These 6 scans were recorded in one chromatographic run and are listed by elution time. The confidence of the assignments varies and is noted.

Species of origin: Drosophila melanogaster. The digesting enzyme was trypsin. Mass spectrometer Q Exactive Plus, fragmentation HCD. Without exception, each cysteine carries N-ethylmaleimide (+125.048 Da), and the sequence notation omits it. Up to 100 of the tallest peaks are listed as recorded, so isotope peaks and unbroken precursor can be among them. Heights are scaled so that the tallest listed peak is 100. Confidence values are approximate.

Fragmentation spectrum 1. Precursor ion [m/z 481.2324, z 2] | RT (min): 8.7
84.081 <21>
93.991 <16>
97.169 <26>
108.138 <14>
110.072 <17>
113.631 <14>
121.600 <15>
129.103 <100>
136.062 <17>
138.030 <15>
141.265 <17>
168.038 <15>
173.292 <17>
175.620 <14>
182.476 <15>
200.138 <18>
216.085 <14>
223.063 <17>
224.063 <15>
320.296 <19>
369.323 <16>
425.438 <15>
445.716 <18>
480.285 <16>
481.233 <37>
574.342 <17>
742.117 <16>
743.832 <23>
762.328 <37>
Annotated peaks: 481.233 -> precursor++; 762.328 -> y6; 84.081 -> imm K-NH3; 200.138 -> b2; 445.716 -> y7++
Rank 1: AKEEEAER
Match confidence: 50%
Alternatives: none of these (prob. 50%)
Observed mass: 960.450 Da

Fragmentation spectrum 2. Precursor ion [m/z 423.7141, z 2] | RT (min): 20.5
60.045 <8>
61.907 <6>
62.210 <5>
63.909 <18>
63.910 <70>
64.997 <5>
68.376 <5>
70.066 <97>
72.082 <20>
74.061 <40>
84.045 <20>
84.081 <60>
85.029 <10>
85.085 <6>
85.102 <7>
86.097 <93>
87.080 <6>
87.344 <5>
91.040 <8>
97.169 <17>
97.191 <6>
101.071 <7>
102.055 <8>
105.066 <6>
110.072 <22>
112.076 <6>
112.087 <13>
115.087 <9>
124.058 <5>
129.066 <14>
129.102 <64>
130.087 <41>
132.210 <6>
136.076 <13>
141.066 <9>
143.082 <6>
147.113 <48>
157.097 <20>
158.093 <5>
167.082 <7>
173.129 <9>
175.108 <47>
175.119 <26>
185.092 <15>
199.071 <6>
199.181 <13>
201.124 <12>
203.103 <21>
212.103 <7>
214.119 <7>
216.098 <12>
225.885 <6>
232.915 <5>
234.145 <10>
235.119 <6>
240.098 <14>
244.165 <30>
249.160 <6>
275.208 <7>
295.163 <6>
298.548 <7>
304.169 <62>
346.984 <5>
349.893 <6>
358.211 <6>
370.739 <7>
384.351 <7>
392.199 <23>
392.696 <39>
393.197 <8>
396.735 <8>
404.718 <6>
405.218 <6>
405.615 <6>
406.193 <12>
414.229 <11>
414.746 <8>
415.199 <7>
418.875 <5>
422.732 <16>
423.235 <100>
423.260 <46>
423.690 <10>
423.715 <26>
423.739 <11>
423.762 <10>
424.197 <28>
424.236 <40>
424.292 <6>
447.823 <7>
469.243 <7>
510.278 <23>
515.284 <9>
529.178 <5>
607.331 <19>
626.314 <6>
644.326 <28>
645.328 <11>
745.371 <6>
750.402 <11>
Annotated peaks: nothing assigned
Rank 1: unknown
Observed mass: 845.414 Da

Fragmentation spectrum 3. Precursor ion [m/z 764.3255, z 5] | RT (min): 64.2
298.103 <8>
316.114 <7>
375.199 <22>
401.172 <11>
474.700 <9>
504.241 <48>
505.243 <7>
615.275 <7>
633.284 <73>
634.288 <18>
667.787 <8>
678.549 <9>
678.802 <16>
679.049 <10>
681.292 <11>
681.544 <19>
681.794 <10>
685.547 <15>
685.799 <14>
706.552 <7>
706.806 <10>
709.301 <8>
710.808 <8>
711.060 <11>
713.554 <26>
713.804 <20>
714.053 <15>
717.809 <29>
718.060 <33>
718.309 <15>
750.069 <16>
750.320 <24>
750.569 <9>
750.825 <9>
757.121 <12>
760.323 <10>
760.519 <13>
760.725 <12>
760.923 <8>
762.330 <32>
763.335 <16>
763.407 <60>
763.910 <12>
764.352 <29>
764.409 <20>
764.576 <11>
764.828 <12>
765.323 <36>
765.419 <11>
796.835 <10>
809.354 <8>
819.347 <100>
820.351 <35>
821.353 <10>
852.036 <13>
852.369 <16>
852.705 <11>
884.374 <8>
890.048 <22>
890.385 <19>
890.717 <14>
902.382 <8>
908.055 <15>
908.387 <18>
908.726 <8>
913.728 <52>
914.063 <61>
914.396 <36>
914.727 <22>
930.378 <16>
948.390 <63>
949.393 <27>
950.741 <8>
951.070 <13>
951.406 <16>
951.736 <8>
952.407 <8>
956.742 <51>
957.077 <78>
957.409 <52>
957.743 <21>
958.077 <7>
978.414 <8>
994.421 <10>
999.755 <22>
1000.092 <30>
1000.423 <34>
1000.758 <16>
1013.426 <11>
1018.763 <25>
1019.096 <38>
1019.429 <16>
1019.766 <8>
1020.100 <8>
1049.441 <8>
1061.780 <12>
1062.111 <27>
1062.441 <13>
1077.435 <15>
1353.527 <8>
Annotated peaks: nothing assigned
Rank 1: no reliable match
Observed mass: 3816.591 Da

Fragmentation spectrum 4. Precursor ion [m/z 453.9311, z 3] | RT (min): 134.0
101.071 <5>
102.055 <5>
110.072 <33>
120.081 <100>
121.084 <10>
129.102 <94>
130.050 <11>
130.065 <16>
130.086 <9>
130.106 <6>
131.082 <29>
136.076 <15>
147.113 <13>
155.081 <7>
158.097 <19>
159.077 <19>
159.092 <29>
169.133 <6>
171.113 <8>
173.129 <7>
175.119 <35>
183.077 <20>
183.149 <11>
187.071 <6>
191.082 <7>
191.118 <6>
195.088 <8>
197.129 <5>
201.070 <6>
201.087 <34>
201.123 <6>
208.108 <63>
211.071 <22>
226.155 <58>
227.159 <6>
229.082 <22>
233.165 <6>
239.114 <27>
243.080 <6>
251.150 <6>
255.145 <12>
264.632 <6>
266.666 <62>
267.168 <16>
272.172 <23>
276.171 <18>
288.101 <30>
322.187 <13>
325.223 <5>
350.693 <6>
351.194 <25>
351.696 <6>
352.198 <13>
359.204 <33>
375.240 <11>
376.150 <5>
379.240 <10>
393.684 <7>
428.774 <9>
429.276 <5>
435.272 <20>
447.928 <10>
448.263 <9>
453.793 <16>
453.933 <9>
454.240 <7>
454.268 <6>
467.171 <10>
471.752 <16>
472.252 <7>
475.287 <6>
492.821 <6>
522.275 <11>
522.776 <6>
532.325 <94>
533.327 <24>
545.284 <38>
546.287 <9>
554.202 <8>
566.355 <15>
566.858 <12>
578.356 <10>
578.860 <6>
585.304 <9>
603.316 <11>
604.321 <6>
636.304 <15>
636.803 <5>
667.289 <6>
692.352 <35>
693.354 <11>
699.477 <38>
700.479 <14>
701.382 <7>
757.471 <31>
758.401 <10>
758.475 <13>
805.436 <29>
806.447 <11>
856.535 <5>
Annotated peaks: nothing assigned
Rank 1: unassigned
Observed mass: 1358.771 Da
A peptide near this m/z would explain some peaks: SCTHLFWSPR (3+), giving 175.119 -> y1; 272.172 -> y2; 359.204 -> y3; 545.284 -> y4; 554.202 -> b4; 667.289 -> b5; 692.352 -> y5; 805.436 -> y6

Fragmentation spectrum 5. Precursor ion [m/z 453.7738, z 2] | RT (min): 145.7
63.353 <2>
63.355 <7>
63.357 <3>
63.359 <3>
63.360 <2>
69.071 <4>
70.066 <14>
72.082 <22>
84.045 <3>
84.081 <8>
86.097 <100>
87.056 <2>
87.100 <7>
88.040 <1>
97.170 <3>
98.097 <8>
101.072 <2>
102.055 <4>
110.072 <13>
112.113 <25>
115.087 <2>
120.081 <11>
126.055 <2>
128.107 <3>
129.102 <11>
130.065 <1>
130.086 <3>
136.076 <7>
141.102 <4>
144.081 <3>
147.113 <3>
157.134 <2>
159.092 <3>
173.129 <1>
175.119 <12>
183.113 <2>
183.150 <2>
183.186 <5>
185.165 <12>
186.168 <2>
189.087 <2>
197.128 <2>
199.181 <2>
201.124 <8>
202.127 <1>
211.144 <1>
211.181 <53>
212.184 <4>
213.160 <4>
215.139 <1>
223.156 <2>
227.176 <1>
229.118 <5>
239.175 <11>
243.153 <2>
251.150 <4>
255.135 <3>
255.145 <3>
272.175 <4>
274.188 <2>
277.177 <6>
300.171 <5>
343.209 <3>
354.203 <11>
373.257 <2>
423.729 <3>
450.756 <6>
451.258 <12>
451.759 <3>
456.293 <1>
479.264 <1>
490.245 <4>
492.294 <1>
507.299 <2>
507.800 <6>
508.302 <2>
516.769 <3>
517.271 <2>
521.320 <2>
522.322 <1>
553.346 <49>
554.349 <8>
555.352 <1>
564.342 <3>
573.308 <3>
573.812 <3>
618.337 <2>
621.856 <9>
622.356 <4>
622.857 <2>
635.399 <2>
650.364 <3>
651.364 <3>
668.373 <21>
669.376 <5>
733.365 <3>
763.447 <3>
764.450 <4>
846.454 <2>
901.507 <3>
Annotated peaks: nothing assigned
Rank 1: no peptide assigned
Observed mass: 905.533 Da

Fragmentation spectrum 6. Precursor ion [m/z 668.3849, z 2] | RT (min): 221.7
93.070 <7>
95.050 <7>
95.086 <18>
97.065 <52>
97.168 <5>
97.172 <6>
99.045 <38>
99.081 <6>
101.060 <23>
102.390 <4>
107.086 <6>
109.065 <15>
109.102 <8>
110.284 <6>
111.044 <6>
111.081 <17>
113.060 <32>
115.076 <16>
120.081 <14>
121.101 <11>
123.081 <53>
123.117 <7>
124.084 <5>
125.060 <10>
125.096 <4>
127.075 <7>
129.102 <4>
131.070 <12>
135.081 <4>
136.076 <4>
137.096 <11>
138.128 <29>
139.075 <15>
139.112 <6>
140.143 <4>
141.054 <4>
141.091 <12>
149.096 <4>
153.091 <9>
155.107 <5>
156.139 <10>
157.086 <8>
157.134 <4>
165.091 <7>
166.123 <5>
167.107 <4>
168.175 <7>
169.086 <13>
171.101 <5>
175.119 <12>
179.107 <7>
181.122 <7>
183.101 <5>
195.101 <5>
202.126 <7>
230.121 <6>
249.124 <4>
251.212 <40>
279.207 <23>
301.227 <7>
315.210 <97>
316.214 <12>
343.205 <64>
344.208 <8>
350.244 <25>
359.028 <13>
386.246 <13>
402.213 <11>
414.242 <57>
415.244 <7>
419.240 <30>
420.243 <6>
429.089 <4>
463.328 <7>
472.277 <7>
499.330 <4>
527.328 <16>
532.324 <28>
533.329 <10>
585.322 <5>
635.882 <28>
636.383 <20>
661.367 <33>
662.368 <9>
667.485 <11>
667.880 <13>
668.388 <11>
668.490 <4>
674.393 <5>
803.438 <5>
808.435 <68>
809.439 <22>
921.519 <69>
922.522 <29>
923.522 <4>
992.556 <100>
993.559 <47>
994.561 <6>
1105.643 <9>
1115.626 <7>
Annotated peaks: nothing assigned
Rank 1: unknown
Observed mass: 1334.755 Da